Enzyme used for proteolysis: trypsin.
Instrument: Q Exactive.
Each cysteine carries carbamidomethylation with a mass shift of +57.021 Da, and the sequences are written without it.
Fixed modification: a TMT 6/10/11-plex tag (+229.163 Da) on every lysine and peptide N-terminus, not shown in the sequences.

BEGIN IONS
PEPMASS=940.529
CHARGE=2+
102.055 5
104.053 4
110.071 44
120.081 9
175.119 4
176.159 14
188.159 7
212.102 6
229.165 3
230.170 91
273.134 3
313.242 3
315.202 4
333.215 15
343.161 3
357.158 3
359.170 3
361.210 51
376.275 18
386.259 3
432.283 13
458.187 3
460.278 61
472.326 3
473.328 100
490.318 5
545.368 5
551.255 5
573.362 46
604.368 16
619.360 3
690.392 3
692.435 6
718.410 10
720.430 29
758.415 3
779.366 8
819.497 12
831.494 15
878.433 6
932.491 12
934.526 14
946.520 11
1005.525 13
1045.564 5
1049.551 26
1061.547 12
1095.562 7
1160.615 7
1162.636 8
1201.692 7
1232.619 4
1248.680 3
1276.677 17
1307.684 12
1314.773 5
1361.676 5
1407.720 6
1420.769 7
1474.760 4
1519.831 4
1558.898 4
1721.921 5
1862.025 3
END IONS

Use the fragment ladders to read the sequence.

Charge 2+ and m/z 940.529 put the neutral mass of the precursor at 1879.043 Da.

y ions, from the C-terminus, starting at water plus a proton (19.018):
y1 376.275: +357.257 = K(+229.16)
y2 473.328: +97.053 = P
y3 604.368: +131.040 = M
y4 718.410: +114.042 = N
y5 831.494: +113.084 = L/I
y6 946.520: +115.026 = D
y7 1061.547: +115.027 = D
y8 1160.615: +99.068 = V
y9 1307.684: +147.069 = F
y10 1420.769: +113.085 = L/I
y11 1519.831: +99.062 = V
How far from the last y ion to MH+? 360.22 = M with the terminal +229.16

b series, read from the N-terminus, starting from a proton (1.007):
b1 361.210: +360.203 = M with the terminal +229.16
b2 460.278: +99.068 = V
b3 573.362: +113.084 = L/I
b4 720.430: +147.068 = F
b5 819.497: +99.067 = V
b6 934.526: +115.029 = D
b7 1049.551: +115.025 = D
b8 1162.636: +113.085 = L/I
b9 1276.677: +114.041 = N
b10 1407.720: +131.043 = M
From the final b ion to the full peptide (MH+, water subtracted): 454.32 = a mass that would fit K(+229.16) + P

The peptide comes out as MVIFVDDLNMPK, calculated mass 1879.035 Da. Telling L from I takes more than these masses.

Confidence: confident
Peak labels: 104.053 M immonium; 120.081 F immonium; 230.170 cleaved tag; 333.215 a1; 343.161 int(DLN); 361.210 b1; 376.275 y1; 432.283 a2; 458.187 int(DDLN); 460.278 b2; 473.328 y2; 545.368 a3; 573.362 b3; 604.368 y3; 692.435 a4; 718.410 y4; 720.430 b4; 819.497 b5; 831.494 y5; 934.526 b6; 946.520 y6; 1049.551 b7; 1061.547 y7; 1160.615 y8; 1162.636 b8; 1248.680 a9; 1276.677 b9; 1307.684 y9; 1407.720 b10; 1420.769 y10; 1519.831 y11